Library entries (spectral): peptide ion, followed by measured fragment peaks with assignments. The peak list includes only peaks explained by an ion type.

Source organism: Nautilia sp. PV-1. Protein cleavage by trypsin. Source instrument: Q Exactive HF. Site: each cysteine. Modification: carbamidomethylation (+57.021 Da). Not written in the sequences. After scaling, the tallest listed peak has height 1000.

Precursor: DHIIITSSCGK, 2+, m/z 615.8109
-----
- 110.072 | 43 <imm H>
- 129.102 | 57 <y1-H2O>
- 130.086 | 17 <y1-NH3>
- 147.113 | 31 <y1>
- 186.123 | 18 <y2-H2O>
- 199.180 | 23 <int. II-CO>
- 204.134 | 65 <y2>
- 223.154 | 28 <int. HI-CO>
- 225.098 | 135 <a2>
- 227.175 | 34 <int. II>
- 235.082 | 90 <b2-H2O>
- 251.150 | 30 <int. HI>
- 253.093 | 1000 <b2>
- 338.181 | 13 <a3>
- 346.154 | 15 <y3-H2O>
- 348.166 | 69 <b3-H2O>
- 364.164 | 112 <y3>
- 366.177 | 473 <b3>
- 451.196 | 95 <y4>
- 461.250 | 18 <b4-H2O>
- 479.261 | 120 <b4>
- 538.228 | 135 <y5>
- 558.295 | 36 <y10(2+)>
- 592.346 | 25 <b5>
- 606.806 | 22 <parent-H2O(2+)>
- 621.265 | 22 <y6-H2O>
- 639.276 | 235 <y6>
- 734.348 | 26 <y7-H2O>
- 752.359 | 265 <y7>
- 847.434 | 28 <y8-H2O>
- 865.444 | 377 <y8>
- 960.510 | 16 <y9-H2O>
- 978.528 | 187 <y9>
-----
Confidence in the match: secure, 99%

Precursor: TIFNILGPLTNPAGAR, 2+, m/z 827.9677
-----
- 120.081 | 55 <imm F>
- 175.119 | 30 <y1>
- 187.144 | 193 <a2>
- 200.139 | 39 <int. NI-CO>
- 215.139 | 197 <b2>
- 228.133 | 31 <int. NI>
- 234.123 | 39 <int. FN-CO>
- 262.118 | 246 <int. FN>
- 303.177 | 10 <y3>
- 344.196 | 11 <b3-H2O>
- 362.206 | 38 <b3>
- 375.202 | 140 <int. IFN>
- 454.239 | 26 <y5-NH3>
- 458.239 | 73 <b4-H2O>
- 459.221 | 14 <b4-NH3>
- 471.266 | 70 <y5>
- 476.249 | 168 <b4>
- 488.287 | 26 <int. IFNI>
- 561.340 | 44 <a5>
- 571.324 | 50 <b5-H2O>
- 572.306 | 56 <b5-NH3>
- 585.309 | 59 <y6>
- 589.334 | 125 <b5>
- 684.405 | 11 <b6-H2O>
- 685.392 | 11 <b6-NH3>
- 686.357 | 62 <y7>
- 896.493 | 513 <y9>
- 935.504 | 13 <y10-H2O>
- 936.485 | 24 <y10-NH3>
- 953.514 | 1000 <y10>
- 1066.598 | 826 <y11>
- 1179.685 | 88 <y12>
- 1293.721 | 74 <y13>
- 1440.788 | 41 <y14>
-----
Confidence in the match: secure, 99%